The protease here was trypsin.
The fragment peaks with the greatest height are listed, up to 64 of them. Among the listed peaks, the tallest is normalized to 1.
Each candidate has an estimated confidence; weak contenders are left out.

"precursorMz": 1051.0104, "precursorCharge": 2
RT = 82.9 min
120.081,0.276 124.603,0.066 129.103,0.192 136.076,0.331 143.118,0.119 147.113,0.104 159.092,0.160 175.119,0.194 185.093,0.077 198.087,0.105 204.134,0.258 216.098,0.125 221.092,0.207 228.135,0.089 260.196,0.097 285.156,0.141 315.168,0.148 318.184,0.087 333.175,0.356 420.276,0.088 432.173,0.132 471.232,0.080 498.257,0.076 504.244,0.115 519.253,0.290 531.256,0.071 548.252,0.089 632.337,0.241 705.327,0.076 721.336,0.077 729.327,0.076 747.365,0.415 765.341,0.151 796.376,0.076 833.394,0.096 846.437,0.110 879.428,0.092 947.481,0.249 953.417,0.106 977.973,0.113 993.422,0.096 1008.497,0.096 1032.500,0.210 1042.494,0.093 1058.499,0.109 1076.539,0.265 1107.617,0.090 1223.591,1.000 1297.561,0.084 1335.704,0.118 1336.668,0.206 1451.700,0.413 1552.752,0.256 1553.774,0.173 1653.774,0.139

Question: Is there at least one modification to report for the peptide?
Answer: Yes, the following: deamidation on Q10.

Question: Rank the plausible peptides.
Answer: YGINTTDIFQ[Deamidated]TVDLWEGK
How sure: 0.99

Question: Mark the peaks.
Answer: 147.113 (y1 +K); 204.134 (y2 +G); 333.175 (y3 +E); 519.253 (y4 +W); 632.337 (y5 +L); 747.365 (y6 +D); 846.437 (y7 +V); 947.481 (y8 +T); 1223.591 (y10 +FQ[Deamidated]); 1336.668 (y11 +I); 1451.700 (y12 +D); 1552.752 (y13 +T); 1653.774 (y14 +T); 221.092 (b2 +YG); 765.341 (b7); 129.103 (y1-18); 315.168 (y3-18); 1058.499 (y9-18); 531.256 (b5-18); 1042.494 (precursor-17^2+); 198.087 (NT-18 internal); 216.098 (NT internal); 228.135 (IN internal); 285.156 (GIN internal); 432.173 (NTTD internal); 120.081 (imm. F); 136.076 (imm. Y); 159.092 (imm. W)

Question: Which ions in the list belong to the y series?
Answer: y1, y2, y3, y4, y5, y6, y7, y8, y10, y11, y12, y13 and y14.